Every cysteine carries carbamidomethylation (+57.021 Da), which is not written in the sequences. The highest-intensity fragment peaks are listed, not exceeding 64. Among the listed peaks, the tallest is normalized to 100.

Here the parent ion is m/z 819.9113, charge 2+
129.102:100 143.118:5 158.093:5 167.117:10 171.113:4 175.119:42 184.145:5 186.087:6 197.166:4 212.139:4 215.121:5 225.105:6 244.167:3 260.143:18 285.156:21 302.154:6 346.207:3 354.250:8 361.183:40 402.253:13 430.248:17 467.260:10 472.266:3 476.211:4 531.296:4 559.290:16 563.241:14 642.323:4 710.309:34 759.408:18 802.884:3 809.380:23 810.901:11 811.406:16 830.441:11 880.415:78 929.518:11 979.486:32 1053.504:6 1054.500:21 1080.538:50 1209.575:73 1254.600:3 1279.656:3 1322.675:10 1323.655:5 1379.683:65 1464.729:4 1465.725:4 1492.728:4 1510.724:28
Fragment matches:
* 175.12 = y1 +R
* 361.18 = y3 +AD
* 476.21 = y4 +D
* 563.24 = y5 +S
* 710.31 = y6 +F
* 809.38 = y7 +V
* 880.42 = y8 +A
* 979.49 = y9 +V
* 1080.54 = y10 +T
* 1209.58 = y11 +E
* 1379.68 = y13 +GI
* 1510.72 = y14 +M
* 260.14 = b2 +KM
* 430.25 = b4 +GI
* 559.29 = b5 +E
* 759.41 = b7 +TV
* 830.44 = b8 +A
* 929.52 = b9 +V
* 158.09 = y1-NH3
* 642.32 = b6-H2O
* 402.25 = a4
* 531.30 = a5
* 810.90 = p-H2O²⁺
* 811.41 = p-NH3²⁺
* 143.12 = int(GI-CO)
* 171.11 = int(GI)
* 302.15 = int(MGI)
Proposed peptide: KMGIETVAVFSDADR
Match confidence: confident, 99%
PTMs: none
Formula: C70H115N19O24S
Monoisotopic mass: 1637.8083 Da
Mass error: -0.2 ppm
Bonds covered: 12 of 14
Protein match: Methylcrotonoyl-CoA carboxylase subunit alpha, mitochondrial (mccc-1, O45430)
Position in protein: 40-54
Protein's organism: Caenorhabditis elegans
Precursor neutral mass: 1637.808 Da

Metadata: In terms of species, the sample is from Caenorhabditis elegans. Sample conditions: material: whole animals, neuronal proteins labelled by TurboID; genotype: pan-neuronal pkc-1(A160E) gain of function; pan-neuronal TurboID; time: young adult; extract: streptavidin-enriched proteins, total peptides. Peptides were produced with trypsin as the protease. MS2 spectra: HCD, acquired on Q Exactive HF.